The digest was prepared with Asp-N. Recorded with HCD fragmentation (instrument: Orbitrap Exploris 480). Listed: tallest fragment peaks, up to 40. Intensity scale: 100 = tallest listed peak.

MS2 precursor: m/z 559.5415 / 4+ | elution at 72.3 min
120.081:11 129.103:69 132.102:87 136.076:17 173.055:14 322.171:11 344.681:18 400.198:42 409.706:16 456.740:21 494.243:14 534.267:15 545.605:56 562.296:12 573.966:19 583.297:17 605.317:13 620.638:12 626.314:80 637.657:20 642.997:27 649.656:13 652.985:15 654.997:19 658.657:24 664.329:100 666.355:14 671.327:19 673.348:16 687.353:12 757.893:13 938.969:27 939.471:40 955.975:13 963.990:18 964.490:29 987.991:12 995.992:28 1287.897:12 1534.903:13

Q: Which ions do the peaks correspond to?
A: 132.102 y1 | 136.076 Imm-Y | 400.198 b6++ | 456.740 b7++ | 534.267 b4 | 545.605 b13+++ | 583.297 b14+++ | 626.314 b15+++ | 664.329 b16+++ | 671.327 b5 | 938.969 b15++ | 939.471 b15++ M+1 | 995.992 b16++

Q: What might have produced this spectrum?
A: DRVYHQLM(ox)GHRPQLENLL (95%)

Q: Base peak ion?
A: m/z 664.329 represents b16+++, namely the first 16 residues (DRVYHQLMGHRPQLEN), charge 3+.

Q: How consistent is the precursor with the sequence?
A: Calculated m/z 559.5417 implies an error of -0.4 ppm.

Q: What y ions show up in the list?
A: y1.